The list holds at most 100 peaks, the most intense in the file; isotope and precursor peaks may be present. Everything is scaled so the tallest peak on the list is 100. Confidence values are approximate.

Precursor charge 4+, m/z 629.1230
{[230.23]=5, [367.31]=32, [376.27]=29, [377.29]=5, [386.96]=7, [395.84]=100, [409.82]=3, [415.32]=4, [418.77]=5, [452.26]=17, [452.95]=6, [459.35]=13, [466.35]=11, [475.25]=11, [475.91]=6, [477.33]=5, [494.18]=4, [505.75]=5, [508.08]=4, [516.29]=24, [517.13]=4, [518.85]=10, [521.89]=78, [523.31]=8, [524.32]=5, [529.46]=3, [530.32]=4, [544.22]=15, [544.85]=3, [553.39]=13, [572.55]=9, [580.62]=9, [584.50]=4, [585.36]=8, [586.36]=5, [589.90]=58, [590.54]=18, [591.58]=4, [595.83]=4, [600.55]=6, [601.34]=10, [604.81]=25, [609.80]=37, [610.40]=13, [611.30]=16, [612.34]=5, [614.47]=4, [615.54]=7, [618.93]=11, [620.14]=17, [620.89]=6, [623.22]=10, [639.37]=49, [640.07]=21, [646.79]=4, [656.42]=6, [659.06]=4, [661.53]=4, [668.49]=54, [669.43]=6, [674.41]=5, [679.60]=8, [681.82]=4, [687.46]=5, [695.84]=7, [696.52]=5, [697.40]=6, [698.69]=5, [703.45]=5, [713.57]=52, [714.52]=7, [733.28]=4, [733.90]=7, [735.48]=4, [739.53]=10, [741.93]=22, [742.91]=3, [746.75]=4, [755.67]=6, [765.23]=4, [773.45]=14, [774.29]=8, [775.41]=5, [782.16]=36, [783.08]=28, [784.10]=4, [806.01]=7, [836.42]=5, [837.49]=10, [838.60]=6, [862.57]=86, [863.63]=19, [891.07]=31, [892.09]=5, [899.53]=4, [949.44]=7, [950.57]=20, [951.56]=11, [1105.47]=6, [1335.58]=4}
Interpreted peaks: y3 2+ 395.84, b14 2+ 862.57, y6 2+ 589.90, b11 2+ 668.49, y7 2+ 639.37, b10-H2O 2+ 609.80, y2 2+ 367.31, b15 2+ 891.07, y1 376.27, y5 2+ or y10-H2O 3+ 516.29, b12 2+ 741.93, y4 2+ 452.26, b4 620.14, y3-NH3 773.45, b9-H2O 2+ 553.39, b7 2+ 475.25, b10 2+ 618.93, b8 2+ 518.85, y9 2+ 739.53, y3-NH3 M+1 774.29, b7 949.44, b13 2+ 806.01, y1 M+1 377.29, b6 836.42, b5 735.48, b11 1335.58
Likeliest peptide: (tmt)-STAMDTLSSLVFQLGK(tmt)K(tmt) - very strong
PTMs: a TMT 6/10/11-plex tag on the N-terminus, a TMT 6/10/11-plex tag on K16 and a TMT 6/10/11-plex tag on K17
Mass error: +3.4 ppm
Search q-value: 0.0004
Source protein: Serine/threonine-protein kinase mTOR (Mtor, Q9JLN9)
Location: 1171-1187
Precursor neutral mass: 2512.463 Da
Residues the ladder does not order: S1-M4, S9-L10

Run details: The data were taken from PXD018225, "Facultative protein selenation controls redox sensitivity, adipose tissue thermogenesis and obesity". Sampled organism(s): Mus musculus. Digestion was done with trypsin. Which instrument and fragmentation? LTQ Orbitrap Velos and CID. The fragment scans are low resolution (about ±0.5 m/z).